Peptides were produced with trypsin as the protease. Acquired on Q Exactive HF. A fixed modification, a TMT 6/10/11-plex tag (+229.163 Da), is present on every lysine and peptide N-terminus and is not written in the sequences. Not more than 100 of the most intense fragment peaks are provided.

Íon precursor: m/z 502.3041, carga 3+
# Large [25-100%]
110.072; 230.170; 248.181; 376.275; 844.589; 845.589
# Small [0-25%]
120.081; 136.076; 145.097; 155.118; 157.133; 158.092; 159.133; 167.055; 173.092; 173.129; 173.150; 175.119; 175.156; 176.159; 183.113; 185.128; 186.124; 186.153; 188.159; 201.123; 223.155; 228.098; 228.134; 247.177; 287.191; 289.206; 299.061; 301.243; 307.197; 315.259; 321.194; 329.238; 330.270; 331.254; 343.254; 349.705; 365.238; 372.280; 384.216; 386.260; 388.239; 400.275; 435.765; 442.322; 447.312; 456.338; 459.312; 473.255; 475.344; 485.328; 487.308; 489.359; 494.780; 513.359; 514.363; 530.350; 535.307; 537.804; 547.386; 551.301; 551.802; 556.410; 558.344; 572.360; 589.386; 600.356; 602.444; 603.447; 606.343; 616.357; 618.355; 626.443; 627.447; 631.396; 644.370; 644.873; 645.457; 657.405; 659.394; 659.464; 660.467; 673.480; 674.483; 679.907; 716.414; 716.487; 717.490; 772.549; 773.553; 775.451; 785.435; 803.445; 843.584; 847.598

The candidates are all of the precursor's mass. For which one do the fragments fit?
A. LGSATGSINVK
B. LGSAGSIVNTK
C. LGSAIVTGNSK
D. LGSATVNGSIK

Option A: LGSATGSINVK. The b and y ion matches total 10 for A, 5 for B, 5 for C and 7 for D.

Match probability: 99%
Annotated peaks: 376.275 (y1) | 475.344 (y2) | 589.386 (y3) | 343.254 (b1) | 400.275 (b2) | 487.308 (b3) | 558.344 (b4) | 659.394 (b5) | 716.414 (b6) | 803.445 (b7) | 572.360 (y3-17) | 785.435 (b7-18) | 315.259 (a1) | 372.280 (a2) | 459.312 (a3) | 530.350 (a4) | 631.396 (a5) | 775.451 (a7) | 230.170 (intact tag)